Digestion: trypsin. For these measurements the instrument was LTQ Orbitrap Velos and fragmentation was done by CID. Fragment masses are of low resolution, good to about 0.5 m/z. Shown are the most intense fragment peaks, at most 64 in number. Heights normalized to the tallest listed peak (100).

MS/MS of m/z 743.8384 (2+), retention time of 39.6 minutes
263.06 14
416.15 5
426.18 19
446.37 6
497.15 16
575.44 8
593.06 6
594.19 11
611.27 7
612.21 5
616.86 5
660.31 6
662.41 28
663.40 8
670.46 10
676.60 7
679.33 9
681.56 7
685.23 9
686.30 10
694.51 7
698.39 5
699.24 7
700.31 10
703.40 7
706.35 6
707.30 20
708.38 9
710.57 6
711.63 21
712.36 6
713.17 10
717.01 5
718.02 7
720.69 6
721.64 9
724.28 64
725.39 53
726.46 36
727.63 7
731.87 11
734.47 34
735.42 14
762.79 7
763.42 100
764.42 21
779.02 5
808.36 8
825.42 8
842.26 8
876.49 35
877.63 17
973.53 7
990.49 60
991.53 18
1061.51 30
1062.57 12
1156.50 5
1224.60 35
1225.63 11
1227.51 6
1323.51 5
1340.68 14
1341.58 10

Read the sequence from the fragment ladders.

Precursor neutral mass is 1485.662 Da (m/z 743.8384, charge state 2+).

y fragments, read from the C-terminus, starting with one water and one proton (19.018):
y(n) 446.37: +427.35 = a gap (residues unknown)
y(n) 575.44: +129.07 = E
y(n) 662.41: +86.97 = S
y(n) 763.42: +101.01 = T
y(n) 876.49: +113.07 = L/I
y(n) 990.49: +114.00 = N
y(n) 1061.51: +71.02 = A
y(n) 1224.60: +163.09 = Y
Mass difference, last y ion to MH+: 262.07 = a gap that could be D + F, or D + M(+15.99), or M + M, or V + Y

The b ions, taken from the N-terminus, build up from a proton (1.007):
b2 263.06: +262.05 = a gap that could be D + F, or D + M(+15.99), or M + M, or V + Y
b3 426.18: +163.12 = Y
b4 497.15: +70.97 = A
b5 611.27: +114.12 = N
b6 724.28: +113.01 = L/I
b7 825.42: +101.14 = T
b(n) 1156.50: +331.08 = a gap (residues unknown)
b(n) 1227.51: +71.01 = A
b(n) 1340.68: +113.17 = L/I
What remains between the final b ion and the whole peptide (MH+, less water)? 127.98 = K/Q

Given the precursor mass, the b ion at 1156.50 and the y ion at 446.37 break bonds that are 115.19 apart: D

Sequence with mass gaps: <262.05>YANLTSEDAL(K/Q). L = Leu or Ile.

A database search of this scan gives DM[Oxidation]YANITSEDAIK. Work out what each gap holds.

DM[Oxidation] accounts for the 262.05 gap (calc. 262.062).
Peptide mass: 1485.666 Da (calculated).

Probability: 99%
Identified fragments: 263.06 (b2), 426.18 (b3), 446.37 (y4), 497.15 (b4), 575.44 (y5), 593.06 (b5-H2O), 594.19 (b5-NH3), 611.27 (b5), 662.41 (y6), 663.40 (y6 M+1), 686.30 (y12++), 706.35 (b6-H2O), 707.30 (b6-NH3), 708.38 (b6-NH3 M+1), 724.28 (b6), 734.47 (prec-H2O++), 763.42 (y7), 764.42 (y7 M+1), 808.36 (b7-NH3), 825.42 (b7), 876.49 (y8), 877.63 (y8 M+1), 973.53 (y9-NH3), 990.49 (y9), 991.53 (y9 M+1), 1061.51 (y10), 1062.57 (y10 M+1), 1156.50 (b10), 1224.60 (y11), 1225.63 (y11 M+1), 1227.51 (b11), 1323.51 (b12-NH3), 1340.68 (b12), 1341.58 (b12 M+1)